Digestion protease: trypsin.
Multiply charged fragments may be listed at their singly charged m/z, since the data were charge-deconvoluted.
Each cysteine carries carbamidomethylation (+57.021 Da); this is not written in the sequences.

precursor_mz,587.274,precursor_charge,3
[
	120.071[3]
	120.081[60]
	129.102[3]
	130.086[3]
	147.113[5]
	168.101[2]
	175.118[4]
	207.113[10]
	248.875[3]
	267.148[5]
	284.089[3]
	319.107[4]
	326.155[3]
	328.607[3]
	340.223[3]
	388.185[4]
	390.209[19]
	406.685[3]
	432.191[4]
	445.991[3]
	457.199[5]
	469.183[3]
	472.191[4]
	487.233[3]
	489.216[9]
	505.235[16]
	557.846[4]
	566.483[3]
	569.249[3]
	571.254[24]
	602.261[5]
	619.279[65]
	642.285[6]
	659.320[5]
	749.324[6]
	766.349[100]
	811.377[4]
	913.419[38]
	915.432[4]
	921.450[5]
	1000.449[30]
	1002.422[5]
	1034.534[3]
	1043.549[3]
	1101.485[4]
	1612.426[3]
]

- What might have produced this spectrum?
  * M[Oxidation]GNLGVATSFFNDTNR: 99%

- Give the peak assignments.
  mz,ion
175.118,y1
390.209,y3
505.235,y4
619.279,y5
766.349,y6
913.419,y7
1000.449,y8
1101.485,y9
319.107,b3
432.191,b4
489.216,b5
659.320,b7
602.261,y5-NH3
749.324,y6-NH3
472.191,b5-NH3
571.254,b6-NH3
642.285,b7-NH3
120.081,Imm-F

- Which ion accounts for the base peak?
  Ion y6 is the peak at m/z 766.349: the last 6 residues (FNDTNR), charge 1+.